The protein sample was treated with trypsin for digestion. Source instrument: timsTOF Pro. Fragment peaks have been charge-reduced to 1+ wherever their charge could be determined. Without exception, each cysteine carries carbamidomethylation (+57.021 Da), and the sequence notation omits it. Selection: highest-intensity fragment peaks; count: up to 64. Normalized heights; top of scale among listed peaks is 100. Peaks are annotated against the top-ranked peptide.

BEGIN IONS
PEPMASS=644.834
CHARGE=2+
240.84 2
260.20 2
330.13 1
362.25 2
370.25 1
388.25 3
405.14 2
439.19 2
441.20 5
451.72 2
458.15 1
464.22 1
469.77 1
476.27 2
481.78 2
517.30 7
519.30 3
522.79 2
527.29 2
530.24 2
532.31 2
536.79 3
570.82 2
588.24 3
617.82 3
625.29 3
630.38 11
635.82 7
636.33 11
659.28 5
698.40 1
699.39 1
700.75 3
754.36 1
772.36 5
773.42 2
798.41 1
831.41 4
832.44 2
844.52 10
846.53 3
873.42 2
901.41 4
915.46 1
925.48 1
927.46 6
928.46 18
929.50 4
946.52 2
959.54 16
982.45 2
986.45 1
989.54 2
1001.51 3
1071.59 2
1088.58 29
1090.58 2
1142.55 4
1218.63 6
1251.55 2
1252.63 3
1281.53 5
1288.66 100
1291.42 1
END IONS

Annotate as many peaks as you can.
- 260.20: y2
- 330.13: b3
- 370.25: y3-H2O
- 388.25: y3
- 517.30: y4
- 630.38: y5
- 635.82: prec-H2O(2+)
- 636.33: prec-NH3(2+)
- 659.28: b5
- 754.36: b6-H2O
- 844.52: y6
- 873.42: a7
- 901.41: b7
- 959.54: y7
- 1088.58: y8
- 1142.55: b9
- 1288.66: prec

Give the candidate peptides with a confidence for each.
AEEDK(hib)LEQIK
ID confidence: 90%

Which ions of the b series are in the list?
b3, b5, b7 and b9.

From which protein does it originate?
Prolyl 4-hydroxylase subunit alpha-1 (P4ha1, Q60715), residues 48 to 57.